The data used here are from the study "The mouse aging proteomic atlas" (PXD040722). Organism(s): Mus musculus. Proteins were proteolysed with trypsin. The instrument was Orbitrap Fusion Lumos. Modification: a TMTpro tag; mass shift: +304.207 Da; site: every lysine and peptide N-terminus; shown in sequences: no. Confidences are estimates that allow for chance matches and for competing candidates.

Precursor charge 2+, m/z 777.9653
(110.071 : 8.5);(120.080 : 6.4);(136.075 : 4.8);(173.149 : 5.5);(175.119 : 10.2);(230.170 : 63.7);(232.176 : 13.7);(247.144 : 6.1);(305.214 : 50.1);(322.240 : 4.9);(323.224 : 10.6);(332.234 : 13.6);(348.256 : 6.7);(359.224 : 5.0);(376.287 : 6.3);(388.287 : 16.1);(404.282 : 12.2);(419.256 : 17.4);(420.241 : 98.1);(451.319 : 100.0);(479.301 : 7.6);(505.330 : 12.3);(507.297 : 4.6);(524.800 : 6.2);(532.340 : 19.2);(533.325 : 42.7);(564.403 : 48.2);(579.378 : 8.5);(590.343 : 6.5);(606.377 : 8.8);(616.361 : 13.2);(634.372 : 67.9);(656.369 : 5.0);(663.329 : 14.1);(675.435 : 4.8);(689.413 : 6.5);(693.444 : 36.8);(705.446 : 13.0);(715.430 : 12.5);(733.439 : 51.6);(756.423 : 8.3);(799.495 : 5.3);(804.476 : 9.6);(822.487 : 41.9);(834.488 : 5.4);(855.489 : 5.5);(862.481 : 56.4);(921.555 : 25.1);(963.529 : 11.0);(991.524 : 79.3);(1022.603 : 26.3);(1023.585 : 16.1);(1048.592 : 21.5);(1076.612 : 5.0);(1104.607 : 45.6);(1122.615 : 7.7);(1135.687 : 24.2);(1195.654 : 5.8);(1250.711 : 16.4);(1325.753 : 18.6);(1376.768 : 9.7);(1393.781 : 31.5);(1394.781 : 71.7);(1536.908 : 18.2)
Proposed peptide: DLTVEELK
ID confidence: near certain
Calculated mass: 1553.9162 Da; Precursor mass error: -0.1 ppm; Bond coverage: 7 of 7; From protein: Ubiquitin-conjugating enzyme E2 variant 3 (Uevld, Q3U1V6); Location: 19-26; Species: Mus musculus; Order not fixed by the main ion series: none
Interpreted peaks: y1+ (451.319), y2+ (564.403), y3+ (693.444), y4+ (822.487), y5+ (921.555), y6+ (1022.603), y7+ (1135.687), b1+ (420.241), b2+ (533.325), b3+ (634.372), b4+ (733.439), b5+ (862.481), b6+ (991.524), b7+ (1104.607), y3-H2O+ (675.435), y4-H2O+ (804.476), b3-H2O+ (616.361), b4-H2O+ (715.430), a2+ (505.330), a3+ (606.377), a4+ (705.446), a5+ (834.488), a6+ (963.529), a7+ (1076.612), whole tag (305.214)